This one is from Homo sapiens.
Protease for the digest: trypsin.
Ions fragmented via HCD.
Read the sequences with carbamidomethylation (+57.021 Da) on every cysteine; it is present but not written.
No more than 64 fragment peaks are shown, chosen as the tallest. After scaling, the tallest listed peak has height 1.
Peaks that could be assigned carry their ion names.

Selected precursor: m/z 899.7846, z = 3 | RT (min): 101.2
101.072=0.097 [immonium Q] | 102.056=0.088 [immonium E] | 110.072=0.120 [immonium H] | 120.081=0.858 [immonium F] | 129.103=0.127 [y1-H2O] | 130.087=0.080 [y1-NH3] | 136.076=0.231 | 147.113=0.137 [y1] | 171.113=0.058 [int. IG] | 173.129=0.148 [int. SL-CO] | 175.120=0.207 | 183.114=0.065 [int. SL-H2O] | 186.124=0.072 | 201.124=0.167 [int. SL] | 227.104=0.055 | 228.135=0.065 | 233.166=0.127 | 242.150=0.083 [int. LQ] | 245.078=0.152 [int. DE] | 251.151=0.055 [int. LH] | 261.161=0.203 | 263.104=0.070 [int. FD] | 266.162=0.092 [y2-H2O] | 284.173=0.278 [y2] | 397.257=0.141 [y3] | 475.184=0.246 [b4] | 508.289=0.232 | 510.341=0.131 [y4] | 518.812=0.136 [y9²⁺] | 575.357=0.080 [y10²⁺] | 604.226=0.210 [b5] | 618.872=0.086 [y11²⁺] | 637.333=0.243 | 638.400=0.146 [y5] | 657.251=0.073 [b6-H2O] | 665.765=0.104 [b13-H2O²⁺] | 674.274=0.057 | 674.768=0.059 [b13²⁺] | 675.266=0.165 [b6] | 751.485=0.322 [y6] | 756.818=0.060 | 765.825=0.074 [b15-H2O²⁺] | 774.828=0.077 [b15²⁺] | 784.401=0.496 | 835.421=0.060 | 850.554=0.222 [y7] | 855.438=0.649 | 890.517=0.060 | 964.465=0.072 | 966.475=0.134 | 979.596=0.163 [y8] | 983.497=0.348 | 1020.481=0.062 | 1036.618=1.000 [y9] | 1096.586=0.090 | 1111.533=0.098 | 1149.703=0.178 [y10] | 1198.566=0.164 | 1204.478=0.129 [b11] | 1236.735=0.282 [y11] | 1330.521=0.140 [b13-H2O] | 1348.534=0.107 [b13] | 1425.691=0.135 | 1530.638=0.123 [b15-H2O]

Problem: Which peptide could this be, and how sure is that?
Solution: [Gln->pyro-Glu]-QTFDEADKNGDGSLSIGEVLQLLHK [99%]